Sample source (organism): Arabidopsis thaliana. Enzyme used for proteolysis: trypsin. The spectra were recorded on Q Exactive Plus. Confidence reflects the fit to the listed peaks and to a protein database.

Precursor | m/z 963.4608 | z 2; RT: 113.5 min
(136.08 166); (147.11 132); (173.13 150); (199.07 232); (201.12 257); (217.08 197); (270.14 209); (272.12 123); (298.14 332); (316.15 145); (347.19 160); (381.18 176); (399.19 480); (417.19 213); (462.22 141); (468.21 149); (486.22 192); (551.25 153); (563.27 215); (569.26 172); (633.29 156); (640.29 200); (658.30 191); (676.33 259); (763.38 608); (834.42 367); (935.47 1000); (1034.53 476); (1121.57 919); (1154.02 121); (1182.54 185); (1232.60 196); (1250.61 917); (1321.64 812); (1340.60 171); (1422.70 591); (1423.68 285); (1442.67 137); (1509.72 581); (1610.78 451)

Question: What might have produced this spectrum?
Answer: ESVTSTAESVTASLTDAEK, probability 0.99

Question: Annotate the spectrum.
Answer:
147.11 → y_1
173.13 → VT-28 internal
199.07 → b_2-18
201.12 → VT internal
217.08 → b_2
298.14 → b_3-18
316.15 → b_3
347.19 → y_3
399.19 → b_4-18
417.19 → b_4
462.22 → y_4
486.22 → b_5-18
563.27 → y_5
658.30 → b_7-18
763.38 → y_7
834.42 → y_8
935.47 → y_9
1034.53 → y_10
1121.57 → y_11
1232.60 → y_12-18
1250.61 → y_12
1321.64 → y_13
1422.70 → y_14
1509.72 → y_15
1610.78 → y_16

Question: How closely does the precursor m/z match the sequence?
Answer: The m/z should be 963.4629 in theory, so the error is -2.2 ppm.

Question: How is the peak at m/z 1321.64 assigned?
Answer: The signal at m/z 1321.64 corresponds to y_13, namely the last 13 residues (AESVTASLTDAEK), charge 1+.

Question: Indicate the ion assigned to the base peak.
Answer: m/z 935.47 represents y_9, namely the last 9 residues (TASLTDAEK), charge 1+.